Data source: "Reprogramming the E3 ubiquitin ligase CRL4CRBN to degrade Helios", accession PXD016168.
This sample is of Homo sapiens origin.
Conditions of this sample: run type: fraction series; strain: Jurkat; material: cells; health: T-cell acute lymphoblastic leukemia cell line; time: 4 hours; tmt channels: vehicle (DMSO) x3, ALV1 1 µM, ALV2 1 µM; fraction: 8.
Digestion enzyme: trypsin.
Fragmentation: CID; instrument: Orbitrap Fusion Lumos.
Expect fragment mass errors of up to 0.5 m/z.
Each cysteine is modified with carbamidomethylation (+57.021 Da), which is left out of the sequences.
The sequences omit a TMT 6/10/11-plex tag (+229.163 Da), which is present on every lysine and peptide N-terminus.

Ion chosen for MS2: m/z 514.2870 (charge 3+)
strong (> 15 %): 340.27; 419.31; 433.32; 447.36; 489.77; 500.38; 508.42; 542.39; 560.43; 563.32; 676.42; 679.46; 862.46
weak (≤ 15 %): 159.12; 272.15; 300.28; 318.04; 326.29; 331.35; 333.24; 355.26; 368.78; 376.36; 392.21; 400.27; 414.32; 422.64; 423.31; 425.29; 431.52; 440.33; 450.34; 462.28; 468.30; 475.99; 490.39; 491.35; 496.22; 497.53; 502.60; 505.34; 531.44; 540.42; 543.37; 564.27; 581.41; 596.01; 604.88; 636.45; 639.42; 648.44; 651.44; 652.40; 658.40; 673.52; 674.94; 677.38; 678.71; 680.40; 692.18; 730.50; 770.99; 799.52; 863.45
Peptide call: AIQHWLTESAR - 0.99
Calculated mass: 1539.8361 Da
Error: +2.0 ppm
Matched intensity: 74%
Backbone bonds with an ion: 8 of 10
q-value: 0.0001
Taxon: Homo sapiens
Order not shown by the fragments: A1-I2, A10-R11
Identified fragments: immonium W (159.12); y3 (333.24); b4 2+ (340.27); b2 (414.32); y7 2+ (431.52); b5 2+ (433.32); y4 (462.28); b6 2+ (489.77); y8 2+ (500.38); p-H2O 3+ (508.42); b7 2+ (540.42); b3 (542.39); b3 iso1 (543.37); y5 (563.32); b8 2+ (604.88); b9 2+ (648.44); y6-H2O (658.40); y6 (676.42); y6 iso1 (677.38); b4 (679.46); b4 iso1 (680.40); y7 (862.46); y7 iso1 (863.45)